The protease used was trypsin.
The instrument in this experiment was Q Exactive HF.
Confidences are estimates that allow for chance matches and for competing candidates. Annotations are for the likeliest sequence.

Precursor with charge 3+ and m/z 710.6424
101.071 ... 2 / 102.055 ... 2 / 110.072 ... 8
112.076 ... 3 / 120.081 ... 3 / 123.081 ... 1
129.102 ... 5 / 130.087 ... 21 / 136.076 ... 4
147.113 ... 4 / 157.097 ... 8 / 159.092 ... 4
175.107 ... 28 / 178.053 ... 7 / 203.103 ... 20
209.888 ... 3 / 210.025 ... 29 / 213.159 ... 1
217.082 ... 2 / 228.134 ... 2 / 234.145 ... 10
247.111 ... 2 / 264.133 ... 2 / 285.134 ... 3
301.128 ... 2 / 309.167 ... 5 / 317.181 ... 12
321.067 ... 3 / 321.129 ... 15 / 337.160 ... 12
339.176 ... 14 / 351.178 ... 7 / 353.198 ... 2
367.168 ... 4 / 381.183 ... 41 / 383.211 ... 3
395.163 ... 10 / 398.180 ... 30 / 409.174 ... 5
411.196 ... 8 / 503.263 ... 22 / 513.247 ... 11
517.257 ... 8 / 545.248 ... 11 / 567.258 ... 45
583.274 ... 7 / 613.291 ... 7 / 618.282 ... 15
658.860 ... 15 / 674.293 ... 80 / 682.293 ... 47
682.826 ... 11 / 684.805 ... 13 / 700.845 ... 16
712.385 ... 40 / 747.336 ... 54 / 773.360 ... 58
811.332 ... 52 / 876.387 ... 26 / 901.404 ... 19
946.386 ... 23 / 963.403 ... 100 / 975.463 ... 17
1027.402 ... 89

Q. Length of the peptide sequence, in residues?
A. Length: 17 residues.

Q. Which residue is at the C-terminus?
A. Lysine, K.

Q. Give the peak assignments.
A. y1 +K = 147.113; y2 +S = 234.145; y3 +M(ox) = 381.183; y4 +W = 567.258; y5 +D = 682.293; y6 +E = 811.332; y8 +SE = 1027.402; b2 +TT = 203.103; b6 = 747.336; b7 +E = 876.387; b8 +V = 975.463; y1-H2O = 129.102; y1-NH3 = 130.087; y3-CH4SO = 317.181; y4-CH4SO = 503.263; y8-CH4SO = 963.403; a2 = 175.107; internal SE = 217.082; internal VQ = 228.134; internal HF = 285.134; internal YH = 301.128; internal PYH = 398.180; internal HFEV = 513.247; internal PYHF = 545.248; internal PYHFE = 674.293; internal PYHFEV = 773.360; Q immonium = 101.071; E immonium = 102.055; H immonium = 110.072; F immonium = 120.081; Y immonium = 136.076; W immonium = 159.092

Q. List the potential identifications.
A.
* TTPYHFEVQSEEDWM(ox)SK | 0.99

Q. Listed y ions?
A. y1, y2, y3, y4, y5, y6 and y8.

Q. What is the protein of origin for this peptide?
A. Uncharacterized protein (CHLRE_09g398700v5, A0A2K3DCZ6), residues 250 to 266.

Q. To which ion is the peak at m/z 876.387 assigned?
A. The ion b7 gives the peak at m/z 876.387; it corresponds to the first 7 residues (TTPYHFE), charge 1+.

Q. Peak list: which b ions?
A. b2, b6, b7 and b8.